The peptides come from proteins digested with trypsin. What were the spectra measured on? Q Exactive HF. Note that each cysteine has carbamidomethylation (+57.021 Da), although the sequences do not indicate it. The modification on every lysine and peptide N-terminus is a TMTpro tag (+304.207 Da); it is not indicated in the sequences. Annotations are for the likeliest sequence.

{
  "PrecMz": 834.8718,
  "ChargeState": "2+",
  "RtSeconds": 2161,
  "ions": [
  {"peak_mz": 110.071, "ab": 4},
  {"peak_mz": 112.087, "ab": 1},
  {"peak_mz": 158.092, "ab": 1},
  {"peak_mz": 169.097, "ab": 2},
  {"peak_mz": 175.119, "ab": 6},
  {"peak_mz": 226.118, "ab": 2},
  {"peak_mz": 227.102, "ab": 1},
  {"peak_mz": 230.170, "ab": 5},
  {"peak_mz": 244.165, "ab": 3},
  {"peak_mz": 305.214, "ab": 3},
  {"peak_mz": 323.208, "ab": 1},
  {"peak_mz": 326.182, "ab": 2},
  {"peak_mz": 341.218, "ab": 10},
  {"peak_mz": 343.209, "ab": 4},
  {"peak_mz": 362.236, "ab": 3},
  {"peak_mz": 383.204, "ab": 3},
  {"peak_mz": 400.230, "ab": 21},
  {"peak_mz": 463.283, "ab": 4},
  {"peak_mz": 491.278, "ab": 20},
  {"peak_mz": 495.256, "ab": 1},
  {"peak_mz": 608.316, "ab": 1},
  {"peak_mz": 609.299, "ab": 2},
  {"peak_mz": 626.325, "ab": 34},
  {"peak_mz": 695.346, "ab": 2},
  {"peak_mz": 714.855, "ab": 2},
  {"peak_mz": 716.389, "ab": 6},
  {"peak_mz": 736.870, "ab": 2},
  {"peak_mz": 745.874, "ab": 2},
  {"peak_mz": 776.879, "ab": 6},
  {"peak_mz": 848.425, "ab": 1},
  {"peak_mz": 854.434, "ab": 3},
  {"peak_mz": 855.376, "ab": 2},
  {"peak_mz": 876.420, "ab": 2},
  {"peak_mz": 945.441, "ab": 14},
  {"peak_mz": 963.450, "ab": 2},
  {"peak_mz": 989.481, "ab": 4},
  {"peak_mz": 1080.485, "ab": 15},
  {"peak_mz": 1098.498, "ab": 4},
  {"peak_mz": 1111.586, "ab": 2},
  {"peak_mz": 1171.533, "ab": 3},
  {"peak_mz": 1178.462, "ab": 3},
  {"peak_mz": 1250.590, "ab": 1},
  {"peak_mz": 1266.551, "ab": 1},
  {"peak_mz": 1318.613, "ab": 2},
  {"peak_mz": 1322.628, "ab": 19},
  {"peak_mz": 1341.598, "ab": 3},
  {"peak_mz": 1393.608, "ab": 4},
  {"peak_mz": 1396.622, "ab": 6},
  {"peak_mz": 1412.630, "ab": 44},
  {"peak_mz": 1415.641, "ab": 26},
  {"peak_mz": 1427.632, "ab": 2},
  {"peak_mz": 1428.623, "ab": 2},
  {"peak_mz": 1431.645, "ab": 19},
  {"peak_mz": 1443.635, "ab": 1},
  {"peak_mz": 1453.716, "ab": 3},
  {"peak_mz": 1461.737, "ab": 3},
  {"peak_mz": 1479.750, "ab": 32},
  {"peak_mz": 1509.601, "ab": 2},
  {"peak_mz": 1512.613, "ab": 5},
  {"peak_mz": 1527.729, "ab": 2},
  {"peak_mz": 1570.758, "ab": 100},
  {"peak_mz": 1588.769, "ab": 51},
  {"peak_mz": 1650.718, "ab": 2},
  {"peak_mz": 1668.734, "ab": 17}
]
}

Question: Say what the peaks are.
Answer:
mz,ion
175.119,y1
343.209,y3
400.230,y4
626.325,y6
1178.462,y10
362.236,b1
491.278,b2
716.389,b4
876.420,b5
158.092,y1-NH3
326.182,y3-NH3
383.204,y4-NH3
608.316,y6-H2O
609.299,y6-NH3
695.346,y7-H3PO4
855.376,y8-H3PO4
1080.485,y10-H3PO4
945.441,b6-H3PO4
1171.533,b8-H3PO4
463.283,a2
848.425,a5
1668.734,precursor
226.118,int(GPA)
112.087,R-NH3 immonium
305.214,cleaved tag

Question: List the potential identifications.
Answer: GEPQCS[Phospho]PEGPAR (99%)

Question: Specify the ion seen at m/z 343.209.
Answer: That peak, m/z 343.209, is y3: the last 3 residues (PAR), charge 1+.

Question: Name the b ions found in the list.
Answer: b1, b2, b4 and b5.

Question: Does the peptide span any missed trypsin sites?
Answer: No missed sites.

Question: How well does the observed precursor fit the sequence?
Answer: Taking 834.8722 as the calculated m/z, the error equals -0.5 ppm.